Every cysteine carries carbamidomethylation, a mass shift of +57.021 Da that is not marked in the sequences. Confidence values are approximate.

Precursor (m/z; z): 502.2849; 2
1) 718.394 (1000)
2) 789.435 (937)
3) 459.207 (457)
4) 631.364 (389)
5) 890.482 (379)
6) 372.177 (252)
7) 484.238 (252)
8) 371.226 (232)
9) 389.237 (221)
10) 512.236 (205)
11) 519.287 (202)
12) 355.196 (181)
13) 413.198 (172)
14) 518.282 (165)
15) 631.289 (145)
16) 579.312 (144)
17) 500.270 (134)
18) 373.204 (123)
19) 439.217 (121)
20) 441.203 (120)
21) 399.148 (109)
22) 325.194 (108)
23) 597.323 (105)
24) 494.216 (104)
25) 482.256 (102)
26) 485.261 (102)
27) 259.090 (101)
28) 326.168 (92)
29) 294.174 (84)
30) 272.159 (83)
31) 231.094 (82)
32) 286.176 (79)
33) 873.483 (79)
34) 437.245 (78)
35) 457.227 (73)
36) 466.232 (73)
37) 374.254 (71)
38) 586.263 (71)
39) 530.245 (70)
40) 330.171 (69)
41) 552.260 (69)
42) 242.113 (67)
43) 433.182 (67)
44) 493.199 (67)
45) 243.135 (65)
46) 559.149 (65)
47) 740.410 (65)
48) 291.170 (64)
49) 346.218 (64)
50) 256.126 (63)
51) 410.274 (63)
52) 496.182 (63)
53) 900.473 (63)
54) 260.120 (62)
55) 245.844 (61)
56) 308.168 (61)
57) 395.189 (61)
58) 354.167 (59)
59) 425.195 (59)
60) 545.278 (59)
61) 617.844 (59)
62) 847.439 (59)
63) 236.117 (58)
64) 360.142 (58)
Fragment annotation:
- 389.237: y3 +ELK
- 518.282: y4 +E
- 631.364: y5 +L
- 718.394: y6 +S
- 789.435: y7 +A
- 890.482: y8 +T
- 286.176: b3 +LTA
- 373.204: b4 +S
- 371.226: y3-H2O
- 500.270: y4-H2O
- 355.196: b4-H2O
- 597.323: b6-H2O
- 243.135: internal LE
- 259.090: internal EE
- 272.159: internal ASL
- 354.167: internal LEE-H2O
- 372.177: internal LEE
- 459.207: internal SLEE
- 485.261: internal LEEL
Call: LTASLEELK
Estimated confidence: secure, 99%
Formula: C44H78N10O16; Calculated monoisotopic mass: 1002.5597 Da; Bond coverage: 6 of 8

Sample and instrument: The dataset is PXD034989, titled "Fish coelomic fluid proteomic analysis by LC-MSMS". The digestion used trypsin. The spectra were recorded on timsTOF Pro.